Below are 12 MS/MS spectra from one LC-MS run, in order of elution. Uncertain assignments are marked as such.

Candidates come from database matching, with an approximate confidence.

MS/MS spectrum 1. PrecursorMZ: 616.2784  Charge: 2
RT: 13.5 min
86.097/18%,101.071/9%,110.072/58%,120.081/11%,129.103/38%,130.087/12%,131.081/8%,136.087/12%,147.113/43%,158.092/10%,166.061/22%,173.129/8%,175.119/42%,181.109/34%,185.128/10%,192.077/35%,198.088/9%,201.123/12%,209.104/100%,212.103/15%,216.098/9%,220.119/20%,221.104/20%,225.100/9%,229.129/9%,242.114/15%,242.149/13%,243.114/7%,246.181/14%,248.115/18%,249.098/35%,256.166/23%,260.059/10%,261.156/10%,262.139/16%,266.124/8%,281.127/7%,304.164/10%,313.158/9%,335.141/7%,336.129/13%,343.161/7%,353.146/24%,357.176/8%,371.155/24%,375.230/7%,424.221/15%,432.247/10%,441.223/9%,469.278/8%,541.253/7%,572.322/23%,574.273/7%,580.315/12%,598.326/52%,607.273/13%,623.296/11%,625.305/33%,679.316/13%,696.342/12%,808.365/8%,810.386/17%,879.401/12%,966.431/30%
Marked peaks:
175.119 → y(1) +R
679.316 → y(6)
808.365 → y(7) +E
879.401 → y(8) +A
966.431 → y(9) +S
266.124 → b(2) +QH
158.092 → y(1)-NH3
574.273 → y(5)-H2O
248.115 → b(2)-H2O
249.098 → b(2)-NH3
335.141 → b(3)-H2O
336.129 → b(3)-NH3
101.071 → a(1)
607.273 → parent-H2O++
198.088 → GTG-H2O internal
216.098 → GTG internal
110.072 → Imm-H
Top candidate: QHSAESW[Oxidation]GTGR (0.70)

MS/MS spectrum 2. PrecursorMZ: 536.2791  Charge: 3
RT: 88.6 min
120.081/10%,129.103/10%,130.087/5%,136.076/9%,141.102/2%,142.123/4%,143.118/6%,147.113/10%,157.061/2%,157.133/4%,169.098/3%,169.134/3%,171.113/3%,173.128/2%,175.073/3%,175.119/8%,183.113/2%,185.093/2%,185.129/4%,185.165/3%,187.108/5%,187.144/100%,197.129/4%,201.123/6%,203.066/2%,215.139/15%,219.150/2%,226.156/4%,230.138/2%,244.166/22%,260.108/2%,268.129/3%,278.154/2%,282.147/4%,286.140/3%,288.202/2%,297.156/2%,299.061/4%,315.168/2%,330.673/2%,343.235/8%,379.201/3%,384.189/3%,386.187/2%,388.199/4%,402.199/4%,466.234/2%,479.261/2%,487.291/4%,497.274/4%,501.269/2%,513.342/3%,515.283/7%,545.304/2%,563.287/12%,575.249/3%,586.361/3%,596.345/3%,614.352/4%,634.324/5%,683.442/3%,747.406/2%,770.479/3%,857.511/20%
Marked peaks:
147.113 → y(1) +K
278.154 → y(2) +M
379.201 → y(3) +T
466.234 → y(4) +S
563.287 → y(5) +P
282.147 → y(5)++
634.324 → y(6) +A
747.406 → y(7) +L
260.108 → b(2) +MQ
575.249 → b(4) +K[Carboxymethyl]E
129.103 → y(1)-H2O
130.087 → y(1)-NH3
386.187 → b(6)-H2O++
Top candidate: MQK[Carboxymethyl]EITALAPSTMK (0.35)

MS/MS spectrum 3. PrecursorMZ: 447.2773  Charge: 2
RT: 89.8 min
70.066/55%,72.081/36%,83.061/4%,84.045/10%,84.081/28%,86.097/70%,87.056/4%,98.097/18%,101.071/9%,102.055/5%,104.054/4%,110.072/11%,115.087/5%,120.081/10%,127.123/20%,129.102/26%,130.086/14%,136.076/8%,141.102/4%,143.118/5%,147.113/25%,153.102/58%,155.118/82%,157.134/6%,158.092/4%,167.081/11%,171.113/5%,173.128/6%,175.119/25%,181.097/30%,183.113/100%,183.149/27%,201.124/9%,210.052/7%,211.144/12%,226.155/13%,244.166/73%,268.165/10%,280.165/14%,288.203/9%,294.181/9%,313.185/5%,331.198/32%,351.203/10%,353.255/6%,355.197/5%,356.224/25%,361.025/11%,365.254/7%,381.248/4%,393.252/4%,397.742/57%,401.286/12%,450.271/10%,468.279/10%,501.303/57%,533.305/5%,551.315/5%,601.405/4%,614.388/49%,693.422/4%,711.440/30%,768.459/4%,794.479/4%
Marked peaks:
147.113 → y(1) +K
244.166 → y(2) +P
331.198 → y(3) +S
501.303 → y(5) +GL
614.388 → y(6) +L
711.440 → y(7) +P
356.224 → y(7)++
768.459 → y(8) +G
183.113 → b(2) +[Delta:H(2)C(2)]-VG
280.165 → b(3) +P
393.252 → b(4) +L
450.271 → b(5) +G
129.102 → y(1)-H2O
130.086 → y(1)-NH3
226.155 → y(2)-H2O
313.185 → y(3)-H2O
98.097 → a(1)
155.118 → a(2)
365.254 → a(4)
143.118 → LG-CO internal
171.113 → LG internal
173.128 → LS-CO internal
183.149 → PL-CO internal
201.124 → LS internal
211.144 → PL internal
268.165 → GPL internal
355.197 → GLSP internal
381.248 → PLGL internal
468.279 → PLGLS internal
70.066 → Imm-P
72.081 → Imm-V
84.081 → Imm-K-NH3
86.097 → Imm-L/I
Top candidate: [Delta:H(2)C(2)]-VGPLGLSPK (0.80)

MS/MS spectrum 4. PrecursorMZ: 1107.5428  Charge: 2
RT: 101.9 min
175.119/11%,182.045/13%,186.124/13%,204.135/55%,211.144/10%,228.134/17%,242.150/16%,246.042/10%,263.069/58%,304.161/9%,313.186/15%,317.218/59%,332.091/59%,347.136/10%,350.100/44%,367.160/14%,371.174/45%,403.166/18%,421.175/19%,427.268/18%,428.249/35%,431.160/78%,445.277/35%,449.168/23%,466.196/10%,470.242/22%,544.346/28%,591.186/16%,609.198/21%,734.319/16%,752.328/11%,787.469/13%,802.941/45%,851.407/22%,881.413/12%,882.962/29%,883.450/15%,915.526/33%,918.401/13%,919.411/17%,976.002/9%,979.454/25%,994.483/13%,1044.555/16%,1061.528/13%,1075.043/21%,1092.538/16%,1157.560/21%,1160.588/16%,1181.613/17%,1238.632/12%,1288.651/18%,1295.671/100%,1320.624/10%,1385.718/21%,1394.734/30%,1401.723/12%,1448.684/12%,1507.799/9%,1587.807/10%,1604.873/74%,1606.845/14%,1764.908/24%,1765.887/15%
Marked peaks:
204.135 → y(2) +GK
317.218 → y(3) +I
445.277 → y(4) +Q
544.346 → y(5) +V
787.469 → y(8) +GSV
915.526 → y(10) +GA
1044.555 → y(11) +E
1181.613 → y(12) +H
1238.632 → y(13) +G
1295.671 → y(14) +G
1394.734 → y(15) +V
1507.799 → y(16) +L
1604.873 → y(17) +P
802.941 → y(17)++
1764.908 → y(18) +C[Carbamidomethyl]
882.962 → y(18)++
976.002 → y(20)++ +SV
263.069 → b(2) +DM[Oxidation]
350.100 → b(3) +S
449.168 → b(4) +V
609.198 → b(5) +C[Carbamidomethyl]
918.401 → b(8) +PLV
186.124 → y(2)-H2O
427.268 → y(4)-H2O
428.249 → y(4)-NH3
332.091 → b(3)-H2O
431.160 → b(4)-H2O
591.186 → b(5)-H2O
421.175 → a(4)
1075.043 → parent-CH4SO++
211.144 → PL internal
228.134 → VQ internal
242.150 → QI internal
347.136 → SVC[Carbamidomethyl] internal
371.174 → C[Carbamidomethyl]PL internal
470.242 → VC[Carbamidomethyl]PL internal
919.411 → b(8) iso1
Top candidate: DM[Oxidation]SVC[Carbamidomethyl]PLVGGHEGAGSVVQIGK via the M+1 peak (0.99)
Matched intensity: 75%
Cleavages seen: 16 of 21
Taxon: Caenorhabditis elegans

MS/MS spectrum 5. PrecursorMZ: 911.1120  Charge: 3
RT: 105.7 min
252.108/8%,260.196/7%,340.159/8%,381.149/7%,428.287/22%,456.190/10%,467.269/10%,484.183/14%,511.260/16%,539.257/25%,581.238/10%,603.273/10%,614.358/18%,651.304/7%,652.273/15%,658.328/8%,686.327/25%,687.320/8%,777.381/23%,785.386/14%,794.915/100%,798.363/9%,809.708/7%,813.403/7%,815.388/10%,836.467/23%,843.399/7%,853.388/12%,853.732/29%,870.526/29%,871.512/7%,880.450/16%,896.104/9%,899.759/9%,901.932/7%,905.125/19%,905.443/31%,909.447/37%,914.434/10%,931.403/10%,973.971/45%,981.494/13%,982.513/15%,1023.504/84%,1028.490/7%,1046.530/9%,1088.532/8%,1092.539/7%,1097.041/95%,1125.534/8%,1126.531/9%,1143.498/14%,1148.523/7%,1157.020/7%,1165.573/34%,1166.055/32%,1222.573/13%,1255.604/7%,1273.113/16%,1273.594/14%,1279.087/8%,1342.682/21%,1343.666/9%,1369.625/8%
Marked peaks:
870.526 → y(7)
794.915 → y(13)++
909.447 → y(16)++ +GGD
973.971 → y(17)++ +E
1023.504 → y(18)++ +V
1097.041 → y(19)++ +F
1165.573 → y(20)++ +H
777.381 → y(20)+++
1273.113 → y(22)++ +TN
539.257 → b(4)
686.327 → b(5) +F
785.386 → b(6) +V
914.434 → b(7) +E
1028.490 → b(9) +GG
1143.498 → b(10) +D
931.403 → b(16)++
1222.573 → b(21)++
1279.087 → b(22)++ +L
1088.532 → y(19)-NH3++
1157.020 → b(20)-H2O++
511.260 → a(4)
658.328 → a(5)
905.125 → parent-H2O+++
905.443 → parent-NH3+++
252.108 → NH internal
Top candidate: K[Carboxymethyl]TNHFVEGGDFGNREDQINNLLR (0.75)

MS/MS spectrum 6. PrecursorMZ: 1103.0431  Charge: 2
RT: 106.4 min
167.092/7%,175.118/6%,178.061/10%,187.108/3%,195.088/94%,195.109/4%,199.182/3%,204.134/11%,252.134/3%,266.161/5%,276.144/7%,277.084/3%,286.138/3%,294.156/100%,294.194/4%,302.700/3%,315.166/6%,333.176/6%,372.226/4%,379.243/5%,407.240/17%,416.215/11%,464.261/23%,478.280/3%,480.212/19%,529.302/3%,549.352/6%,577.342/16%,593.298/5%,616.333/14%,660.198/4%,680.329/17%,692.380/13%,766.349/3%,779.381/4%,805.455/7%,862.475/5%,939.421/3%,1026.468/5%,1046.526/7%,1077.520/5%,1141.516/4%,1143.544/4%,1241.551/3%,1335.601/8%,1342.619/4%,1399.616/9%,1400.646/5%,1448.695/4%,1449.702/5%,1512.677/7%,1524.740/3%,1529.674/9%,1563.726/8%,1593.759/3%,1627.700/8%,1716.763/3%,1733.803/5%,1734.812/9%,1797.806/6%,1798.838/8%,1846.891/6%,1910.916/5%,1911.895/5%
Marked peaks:
204.134 → y(2) +GK
333.176 → y(3) +E
480.212 → y(4) +M[Oxidation]
593.298 → y(5) +I
680.329 → y(6) +S
939.421 → y(8) +C[Carbamidomethyl]V
1026.468 → y(9) +S
1241.551 → y(11) +TN
1399.616 → y(13) +GT
1797.806 → y(17)
1910.916 → y(18) +I
195.088 → b(2) +GH
294.156 → b(3) +V
407.240 → b(4) +I
464.261 → b(5) +G
577.342 → b(6) +I
692.380 → b(7) +D
805.455 → b(8) +L
862.475 → b(9) +G
1524.740 → b(15)
187.108 → y(2)-NH3
315.166 → y(3)-H2O
416.215 → y(4)-CH4SO
616.333 → y(6)-CH4SO
1448.695 → y(14)-CH4SO
1563.726 → y(15)-CH4SO
276.144 → b(3)-H2O
1593.759 → b(16)-H2O
167.092 → a(2)
266.161 → a(3)
379.243 → a(4)
549.352 → a(6)
277.084 → M[Oxidation]E internal
286.138 → GID internal
1449.702 → y(14)-CH4SO iso1
Top candidate: GHVIGIDLGTTNSC[Carbamidomethyl]VSIM[Oxidation]EGK via the M+1 peak (0.99)
Matched intensity: 75%
Cleavages seen: 16 of 20
Taxon: Caenorhabditis elegans

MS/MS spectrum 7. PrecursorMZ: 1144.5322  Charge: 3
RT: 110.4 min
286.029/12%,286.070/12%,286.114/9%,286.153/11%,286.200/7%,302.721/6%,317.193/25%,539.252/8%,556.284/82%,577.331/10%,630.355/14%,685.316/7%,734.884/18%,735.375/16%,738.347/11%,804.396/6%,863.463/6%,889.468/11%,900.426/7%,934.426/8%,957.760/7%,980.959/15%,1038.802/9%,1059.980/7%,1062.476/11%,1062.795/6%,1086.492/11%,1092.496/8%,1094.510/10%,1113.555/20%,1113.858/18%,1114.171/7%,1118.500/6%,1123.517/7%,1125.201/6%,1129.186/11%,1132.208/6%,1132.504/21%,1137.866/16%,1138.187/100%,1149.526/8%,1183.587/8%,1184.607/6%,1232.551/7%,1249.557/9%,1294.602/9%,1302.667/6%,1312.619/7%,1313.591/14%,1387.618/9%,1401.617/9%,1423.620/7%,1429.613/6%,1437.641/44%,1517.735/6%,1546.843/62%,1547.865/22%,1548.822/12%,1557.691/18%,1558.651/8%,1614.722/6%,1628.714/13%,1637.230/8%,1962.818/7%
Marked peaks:
317.193 → y(3) +AAR
630.355 → y(6) +ALE
1183.587 → y(11)
734.884 → y(13)++ +RE
900.426 → y(16)++ +SN[Deamidated]E
1149.526 → y(20)++
1313.591 → y(23)++ +PAC[Carbamidomethyl]
1437.641 → y(25)++ +TF
1637.230 → y(29)++
556.284 → b(5)
804.396 → b(7) +TF
1132.504 → b(10) +PAC[Carbamidomethyl]
1628.714 → y(29)-NH3++
539.252 → b(5)-NH3
1137.866 → parent-H2O+++
1138.187 → parent-NH3+++
Top candidate: RANVDTFPAC[Carbamidomethyl]VHMMSN[Deamidated]EREHLSSEALEAAR via the M+2 peak (0.80)

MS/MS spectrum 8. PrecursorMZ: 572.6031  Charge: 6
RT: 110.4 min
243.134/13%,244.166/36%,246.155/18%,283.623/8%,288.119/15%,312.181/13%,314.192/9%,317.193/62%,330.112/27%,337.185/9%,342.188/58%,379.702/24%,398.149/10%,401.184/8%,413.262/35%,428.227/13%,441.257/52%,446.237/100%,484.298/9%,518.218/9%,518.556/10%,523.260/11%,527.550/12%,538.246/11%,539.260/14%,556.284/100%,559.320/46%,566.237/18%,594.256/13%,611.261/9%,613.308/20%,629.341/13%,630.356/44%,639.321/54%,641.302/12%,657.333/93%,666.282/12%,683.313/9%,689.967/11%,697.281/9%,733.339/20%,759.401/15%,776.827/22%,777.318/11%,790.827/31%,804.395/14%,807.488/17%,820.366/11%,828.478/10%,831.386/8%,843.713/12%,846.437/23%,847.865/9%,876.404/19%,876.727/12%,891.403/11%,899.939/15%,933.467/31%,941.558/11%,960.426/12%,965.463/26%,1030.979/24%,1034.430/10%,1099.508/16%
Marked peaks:
246.155 → y(2) +AR
317.193 → y(3) +A
446.237 → y(4) +E
559.320 → y(5) +L
630.356 → y(6) +A
759.401 → y(7) +E
846.437 → y(8) +S
933.467 → y(9) +S
899.939 → y(16)++
965.463 → y(17)++ +M
1030.979 → y(18)++ +M
1099.508 → y(19)++ +H
733.339 → y(19)+++
342.188 → b(3) +RAN
441.257 → b(4) +V
556.284 → b(5) +D
657.333 → b(6) +T
804.395 → b(7) +F
428.227 → y(4)-H2O
539.260 → b(5)-NH3
639.321 → b(6)-H2O
314.192 → a(3)
413.262 → a(4)
629.341 → a(6)
243.134 → LE internal
288.119 → SEA internal
Top candidate: RANVDTFPAC[Carbamidomethyl]VHMMSNEREHLSSEALEAAR via the M+2 peak (0.90)
Matched intensity: 64%
Cleavages seen: 17 of 29
Taxon: Caenorhabditis elegans

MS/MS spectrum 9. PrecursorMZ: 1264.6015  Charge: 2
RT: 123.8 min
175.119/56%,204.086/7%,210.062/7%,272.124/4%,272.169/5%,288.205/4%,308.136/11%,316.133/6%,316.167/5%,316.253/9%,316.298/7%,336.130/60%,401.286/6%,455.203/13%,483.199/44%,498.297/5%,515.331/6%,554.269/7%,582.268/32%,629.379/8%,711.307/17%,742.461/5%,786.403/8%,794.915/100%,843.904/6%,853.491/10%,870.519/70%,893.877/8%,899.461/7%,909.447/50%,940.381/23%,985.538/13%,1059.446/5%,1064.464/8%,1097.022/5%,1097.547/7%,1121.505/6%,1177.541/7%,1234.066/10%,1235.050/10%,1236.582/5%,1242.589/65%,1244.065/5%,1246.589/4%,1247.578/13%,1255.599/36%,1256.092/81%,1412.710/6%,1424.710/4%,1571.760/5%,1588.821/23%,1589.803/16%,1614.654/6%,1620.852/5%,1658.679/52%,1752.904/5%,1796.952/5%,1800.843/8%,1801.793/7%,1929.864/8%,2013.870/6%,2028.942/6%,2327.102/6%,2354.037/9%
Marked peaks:
175.119 → y(1) +R
288.205 → y(2) +L
401.286 → y(3) +L
515.331 → y(4) +N
629.379 → y(5) +N
742.461 → y(6) +I
870.519 → y(7) +Q
985.538 → y(8) +D
1588.821 → y(13)
794.915 → y(13)++
909.447 → y(16)++ +GGD
1097.022 → y(19)++ +FVE
336.130 → b(3) +TN[Ammonia-loss]H
483.199 → b(4) +F
582.268 → b(5) +V
711.307 → b(6) +E
940.381 → b(9) +GGD
1658.679 → b(15)
893.877 → b(16)++ +Q
2013.870 → b(18) +IN
1064.464 → b(19)++ +N
1177.541 → b(21)++ +LL
498.297 → y(4)-NH3
853.491 → y(7)-NH3
1097.547 → y(9)-NH3
1424.710 → y(12)-NH3
786.403 → y(13)-NH3++
843.904 → y(14)-NH3++
1800.843 → y(16)-NH3
308.136 → a(3)
455.203 → a(4)
554.269 → a(5)
1255.599 → parent-H2O++
1256.092 → parent-NH3++
Top candidate: TN[Ammonia-loss]HFVEGGDFGNREDQINNLLR (0.70)

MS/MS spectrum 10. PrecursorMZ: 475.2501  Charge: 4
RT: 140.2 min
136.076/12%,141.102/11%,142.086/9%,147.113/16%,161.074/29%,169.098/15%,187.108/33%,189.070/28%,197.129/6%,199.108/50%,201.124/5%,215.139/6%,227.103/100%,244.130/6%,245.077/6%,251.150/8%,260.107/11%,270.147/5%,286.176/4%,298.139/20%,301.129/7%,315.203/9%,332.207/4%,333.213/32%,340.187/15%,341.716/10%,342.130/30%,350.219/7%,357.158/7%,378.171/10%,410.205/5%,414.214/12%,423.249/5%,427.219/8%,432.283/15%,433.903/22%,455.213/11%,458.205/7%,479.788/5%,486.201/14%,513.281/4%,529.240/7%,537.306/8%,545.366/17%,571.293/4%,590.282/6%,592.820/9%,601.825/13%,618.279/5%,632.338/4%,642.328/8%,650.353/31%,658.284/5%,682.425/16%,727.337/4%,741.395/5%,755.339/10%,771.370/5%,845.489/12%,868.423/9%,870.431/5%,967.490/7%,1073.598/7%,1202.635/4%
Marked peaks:
147.113 → y(1) +K
333.213 → y(2) +K[Carboxymethyl]
432.283 → y(3) +V
545.366 → y(4) +L
682.425 → y(5) +H
341.716 → y(5)++
845.489 → y(6) +Y
423.249 → y(6)++
479.788 → y(7)++ +L
1073.598 → y(8) +D
537.306 → y(8)++
1202.635 → y(9) +E
601.825 → y(9)++
650.353 → y(10)++ +P
433.903 → y(10)+++
189.070 → b(2) +GM
260.107 → b(3) +A
357.158 → b(4) +P
486.201 → b(5) +E
315.203 → y(2)-H2O
592.820 → y(9)-H2O++
161.074 → a(2)
458.205 → a(5)
298.139 → APE internal
340.187 → PEL internal
342.130 → PED internal
350.219 → HLV internal
414.214 → LYH internal
455.213 → LPED internal
513.281 → YHLV internal
529.240 → DLYH internal
618.279 → PEDLY internal
755.339 → PEDLYH internal
136.076 → Imm-Y
Top candidate: GMAPELPEDLYHLVK[Carboxymethyl]K (0.75)

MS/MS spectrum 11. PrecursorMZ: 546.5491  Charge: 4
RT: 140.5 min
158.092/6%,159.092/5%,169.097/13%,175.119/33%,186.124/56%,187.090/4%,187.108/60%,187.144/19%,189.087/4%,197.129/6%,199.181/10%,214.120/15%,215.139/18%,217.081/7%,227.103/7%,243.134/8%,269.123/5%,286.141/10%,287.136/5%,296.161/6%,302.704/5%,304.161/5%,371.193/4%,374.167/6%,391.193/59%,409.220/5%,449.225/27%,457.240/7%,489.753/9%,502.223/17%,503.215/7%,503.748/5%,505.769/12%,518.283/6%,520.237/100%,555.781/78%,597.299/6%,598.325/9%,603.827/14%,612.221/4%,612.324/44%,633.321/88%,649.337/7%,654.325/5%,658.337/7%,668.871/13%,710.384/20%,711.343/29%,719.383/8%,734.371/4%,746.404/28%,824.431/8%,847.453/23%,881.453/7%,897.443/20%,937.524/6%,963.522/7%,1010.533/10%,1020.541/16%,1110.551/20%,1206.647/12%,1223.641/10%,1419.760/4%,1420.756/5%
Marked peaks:
175.119 → y(1) +R
304.161 → y(2) +E
391.193 → y(3) +S
520.237 → y(4) +E
633.321 → y(5) +L
746.404 → y(6) +L
847.453 → y(7) +T
214.120 → b(2) +NV
457.240 → b(4) +K[Carboxymethyl]G
1110.551 → b(10)
555.781 → b(10)++
1223.641 → b(11) +I
612.324 → b(11)++
668.871 → b(12)++ +L
719.383 → b(13)++ +T
158.092 → y(1)-NH3
287.136 → y(2)-NH3
374.167 → y(3)-NH3
502.223 → y(4)-H2O
503.215 → y(4)-NH3
489.753 → b(9)-NH3++
1419.760 → b(13)-H2O
1420.756 → b(13)-NH3
710.384 → b(13)-H2O++
186.124 → a(2)
187.144 → LT-CO internal
189.087 → ES-CO internal
197.129 → PV internal
215.139 → LT internal
217.081 → ES internal
243.134 → LE internal
286.141 → GDI internal
654.325 → PVREGD internal
Top candidate: NVK[Carboxymethyl]GPVREGDILTLLESER (0.70)

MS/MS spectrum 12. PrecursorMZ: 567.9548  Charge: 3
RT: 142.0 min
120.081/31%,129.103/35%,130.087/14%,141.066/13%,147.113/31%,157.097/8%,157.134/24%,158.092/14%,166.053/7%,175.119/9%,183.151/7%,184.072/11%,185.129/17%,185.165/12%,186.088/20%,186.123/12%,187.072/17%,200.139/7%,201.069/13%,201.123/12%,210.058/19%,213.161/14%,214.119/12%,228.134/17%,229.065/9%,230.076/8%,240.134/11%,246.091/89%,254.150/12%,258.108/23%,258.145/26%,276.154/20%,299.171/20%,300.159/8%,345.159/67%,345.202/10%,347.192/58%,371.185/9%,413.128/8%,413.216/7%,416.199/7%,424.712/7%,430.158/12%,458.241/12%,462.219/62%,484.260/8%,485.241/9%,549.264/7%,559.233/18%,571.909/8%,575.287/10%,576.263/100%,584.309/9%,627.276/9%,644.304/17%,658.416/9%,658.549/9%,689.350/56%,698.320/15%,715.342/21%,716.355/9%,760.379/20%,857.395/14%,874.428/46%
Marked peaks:
147.113 → y(1) +K
276.154 → y(2) +E
347.192 → y(3) +A
462.219 → y(4) +N[Deamidated]
576.263 → y(5) +N
689.350 → y(6) +I
760.379 → y(7) +A
874.428 → y(8) +N
246.091 → b(2) +MN
345.159 → b(3) +V
458.241 → b(4) +L
644.304 → b(6) +AD
715.342 → b(7) +A
129.103 → y(1)-H2O
130.087 → y(1)-NH3
258.145 → y(2)-H2O
559.233 → y(5)-NH3
857.395 → y(8)-NH3
229.065 → b(2)-NH3
627.276 → b(6)-NH3
698.320 → b(7)-NH3
157.134 → LA-CO internal
158.092 → NA-CO internal
185.129 → LA internal
185.165 → VL-CO internal
186.088 → NA internal
186.123 → NV-CO internal
187.072 → AD internal
200.139 → LN-CO internal
213.161 → VL internal
214.119 → NV internal
228.134 → LN internal
230.076 → NN[Deamidated] internal
258.108 → ADA internal
299.171 → ALN internal
413.216 → NAIN internal
430.158 → NN[Deamidated]AE internal
Top candidate: MNVLADALNAINN[Deamidated]AEK (0.95)
Matched intensity: 78%
Cleavages seen: 13 of 15

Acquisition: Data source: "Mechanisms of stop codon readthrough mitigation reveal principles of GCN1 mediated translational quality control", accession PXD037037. Species listed for the study: Caenorhabditis elegans and Homo sapiens. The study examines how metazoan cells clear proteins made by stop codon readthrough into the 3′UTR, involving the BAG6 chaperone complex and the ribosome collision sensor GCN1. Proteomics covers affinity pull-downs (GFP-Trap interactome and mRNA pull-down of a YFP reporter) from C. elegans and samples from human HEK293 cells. The peptides result from digestion with trypsin. Instrument = Q Exactive HF; fragmentation = HCD.